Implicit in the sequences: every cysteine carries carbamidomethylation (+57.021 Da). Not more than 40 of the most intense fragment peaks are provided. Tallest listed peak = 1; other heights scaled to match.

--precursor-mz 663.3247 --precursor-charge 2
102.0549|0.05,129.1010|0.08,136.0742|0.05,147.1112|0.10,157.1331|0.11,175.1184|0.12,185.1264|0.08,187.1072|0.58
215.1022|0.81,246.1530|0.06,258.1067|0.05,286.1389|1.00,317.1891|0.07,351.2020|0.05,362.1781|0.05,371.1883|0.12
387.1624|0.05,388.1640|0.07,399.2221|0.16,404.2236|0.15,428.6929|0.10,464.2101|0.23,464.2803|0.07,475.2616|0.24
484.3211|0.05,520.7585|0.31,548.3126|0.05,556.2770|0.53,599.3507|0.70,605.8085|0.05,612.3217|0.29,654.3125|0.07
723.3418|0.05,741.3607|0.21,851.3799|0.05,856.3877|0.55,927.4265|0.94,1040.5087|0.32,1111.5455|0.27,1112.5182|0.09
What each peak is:
* 102.0549 = immonium E
* 157.1331 = internal AL-CO
* 175.1184 = y1+
* 185.1264 = internal AL
* 187.1072 = a2+
* 215.1022 = b2+
* 246.1530 = y2+
* 286.1389 = b3+
* 317.1891 = y3+
* 362.1781 = y7-H2O++
* 371.1883 = y7++
* 399.2221 = b4+
* 404.2236 = y4+
* 428.6929 = y8++
* 475.2616 = y5+
* 520.7585 = y10++
* 556.2770 = y11++
* 605.8085 = y12++
* 612.3217 = y6+
* 654.3125 = p-H2O++
* 741.3607 = y7+
* 851.3799 = b8+
* 856.3877 = y8+
* 927.4265 = y9+
* 1040.5087 = y10+
* 1111.5455 = y11+
Peptide candidates: {"DVALADEHASAAR": "99%"}
Modified residues: none; Intensity explained: 81%; Cleavages seen: 12 of 12; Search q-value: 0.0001; Source protein: V-SNARE coiled-coil homology domain-containing protein (AXG93_4776s1060, A0A176VS82); Position in protein: 929-941; Species: Marchantia polymorpha; Neutral mass: 1324.635 Da; Order not fixed by the main ion series: none

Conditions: Origin (species): Marchantia polymorpha. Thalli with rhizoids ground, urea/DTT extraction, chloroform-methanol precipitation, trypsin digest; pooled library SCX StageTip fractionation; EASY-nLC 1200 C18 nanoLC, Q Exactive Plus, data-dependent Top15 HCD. Recorded for this sample: run type: fraction series; material: thallus with rhizoids; pooled conditions: Tak-1, Tak-2, Mpfer-1, Mpmri-1; extract: strong cation exchange fractionation; fraction: SCX fraction 6. The digesting enzyme was trypsin. Peptides were fragmented with HCD and the spectra were recorded on Q Exactive Plus.